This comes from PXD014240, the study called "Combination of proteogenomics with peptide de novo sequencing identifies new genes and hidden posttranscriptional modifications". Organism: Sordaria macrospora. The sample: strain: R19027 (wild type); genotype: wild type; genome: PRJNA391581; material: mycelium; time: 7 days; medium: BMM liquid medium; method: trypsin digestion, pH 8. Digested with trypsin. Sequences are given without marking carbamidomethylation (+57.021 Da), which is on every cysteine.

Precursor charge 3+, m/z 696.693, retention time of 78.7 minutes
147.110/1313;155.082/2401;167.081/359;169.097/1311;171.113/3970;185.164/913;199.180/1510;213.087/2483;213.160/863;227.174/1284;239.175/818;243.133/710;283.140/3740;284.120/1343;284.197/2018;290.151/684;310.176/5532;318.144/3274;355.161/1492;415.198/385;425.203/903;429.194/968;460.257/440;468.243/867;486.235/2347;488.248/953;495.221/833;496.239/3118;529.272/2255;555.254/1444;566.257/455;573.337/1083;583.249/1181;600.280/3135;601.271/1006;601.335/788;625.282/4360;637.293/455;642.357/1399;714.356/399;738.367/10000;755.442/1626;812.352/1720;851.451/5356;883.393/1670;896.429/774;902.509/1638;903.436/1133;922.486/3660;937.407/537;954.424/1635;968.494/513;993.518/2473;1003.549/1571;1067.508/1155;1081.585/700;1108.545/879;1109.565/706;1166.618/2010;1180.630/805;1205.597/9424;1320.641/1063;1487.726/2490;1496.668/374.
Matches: {"GLLPGYPANPDAAILEADYK": "99%"}
PTMs: none
Molecular formula: C96H146N22O30
Theoretical neutral mass: 2087.0575 Da
Explained intensity: 71%
Bond coverage: 14 of 19
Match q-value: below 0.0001
Source protein: Metallo-beta-lactamase domain-containing protein (SMACR_07719, A0A8S8ZB48)
Location: 146-165
Organism: Sordaria macrospora
Measured neutral mass: 2087.057 Da
Stretches of unproven order: G1-L2, P4-Y6, P7-N9
Assignments:
y6	738.367
y11	1205.597
y2	310.176
y7	851.451
y5	625.282
b2	171.113
internal PAN	283.140
y8	922.486
internal PGY	318.144
internal PGYPAN	600.280
y4	496.239
y14	1487.726
internal PD	213.087
y9	993.518
internal PG	155.082
internal PGYPA	486.235
b3	284.197
internal LL-CO	199.180
internal PDAA	355.161
y1	147.110
internal PA	169.097
internal LL	227.174
a6	573.337
internal LEAD	429.194
y3	425.203
y10	1108.545
internal PDAAI	468.243
internal PANPD	495.221
b6	601.335
internal LE	243.133
internal PANPDA	566.257
internal PGYP	415.198